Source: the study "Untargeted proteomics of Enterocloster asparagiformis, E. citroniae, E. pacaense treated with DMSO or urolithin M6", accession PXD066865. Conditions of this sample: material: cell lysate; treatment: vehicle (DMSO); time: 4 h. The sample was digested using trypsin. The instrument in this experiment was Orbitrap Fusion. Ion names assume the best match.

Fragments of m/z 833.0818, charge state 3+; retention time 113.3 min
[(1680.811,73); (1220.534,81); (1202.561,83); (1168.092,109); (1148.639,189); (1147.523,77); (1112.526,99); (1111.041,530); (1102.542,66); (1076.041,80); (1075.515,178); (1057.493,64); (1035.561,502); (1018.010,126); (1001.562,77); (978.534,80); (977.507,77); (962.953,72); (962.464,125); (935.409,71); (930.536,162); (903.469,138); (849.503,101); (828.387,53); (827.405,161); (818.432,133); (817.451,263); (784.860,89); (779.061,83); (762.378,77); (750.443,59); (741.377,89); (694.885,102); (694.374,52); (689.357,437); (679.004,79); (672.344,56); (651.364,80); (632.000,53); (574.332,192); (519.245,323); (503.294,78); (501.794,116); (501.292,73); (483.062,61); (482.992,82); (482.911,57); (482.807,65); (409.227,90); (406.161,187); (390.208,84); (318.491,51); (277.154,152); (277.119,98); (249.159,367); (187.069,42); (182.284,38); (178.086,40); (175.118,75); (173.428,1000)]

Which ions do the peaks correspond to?
175.118 y1 +R, 390.208 y3 +SQ, 503.294 y4 +I, 574.332 y5 +A, 689.357 y6 +D, 817.451 y7 +K, 409.227 y7 2+, 930.536 y8 +L, 1001.562 y9 +A, 501.292 y9 2+, 694.374 y13 2+, 903.469 y16 2+ +FRD, 1018.010 y18 2+ +ND, 1075.515 y19 2+ +D, 1111.041 y20 2+ +A, 277.154 b2 +YL, 1680.811 b15, 962.464 b17 2+ +KD, 672.344 y6-NH3, 1102.542 y20-NH3 2+, 249.159 a2, 827.405 prec-NH3 3+, 187.069 int AD

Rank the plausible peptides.
1) YLADNDFRDLSGEALKDAISQR | confident

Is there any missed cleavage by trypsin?
2 found, after R8 and K16.

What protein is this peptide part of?
Coenzyme F420-0:L-glutamate ligase (WMQ36_02600, A0ABV1D237, Enterocloster hominis), residues 320 to 341.

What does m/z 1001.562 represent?
At m/z 1001.562 the ion is y9, which denotes the last 9 residues (ALKDAISQR), charge 1+.